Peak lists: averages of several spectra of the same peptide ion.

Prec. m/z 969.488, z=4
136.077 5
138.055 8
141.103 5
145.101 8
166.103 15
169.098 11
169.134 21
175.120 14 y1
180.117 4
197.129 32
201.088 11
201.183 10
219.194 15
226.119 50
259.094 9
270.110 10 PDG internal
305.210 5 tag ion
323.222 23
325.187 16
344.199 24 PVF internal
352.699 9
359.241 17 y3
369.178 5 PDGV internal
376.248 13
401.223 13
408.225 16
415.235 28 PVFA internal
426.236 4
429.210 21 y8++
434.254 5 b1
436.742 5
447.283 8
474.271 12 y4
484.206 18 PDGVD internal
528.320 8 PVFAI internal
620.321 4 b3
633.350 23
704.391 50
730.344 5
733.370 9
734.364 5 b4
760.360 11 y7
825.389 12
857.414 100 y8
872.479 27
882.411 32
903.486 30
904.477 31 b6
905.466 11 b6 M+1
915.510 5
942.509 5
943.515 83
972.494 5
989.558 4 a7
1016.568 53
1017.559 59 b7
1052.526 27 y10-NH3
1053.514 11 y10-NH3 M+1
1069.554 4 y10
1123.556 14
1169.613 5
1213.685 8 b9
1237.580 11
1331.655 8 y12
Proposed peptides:
1. (+304.21)-EAN(+0.98)NLGIPVFAIVDTNSDPDGVDFVIPGNDDAIR | 0.80
2. (+304.21)-EANN(+0.98)LGIPVFAIVDTNSDPDGVDFVIPGNDDAIR | 0.05
The site of the modification is ambiguous.
From protein: Small ribosomal subunit protein uS2 (rpsB, P0A7V0)
Position in protein: 175-208
Taxon: Escherichia coli

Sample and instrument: Organism of origin: Escherichia coli. Fragmentation | HCD.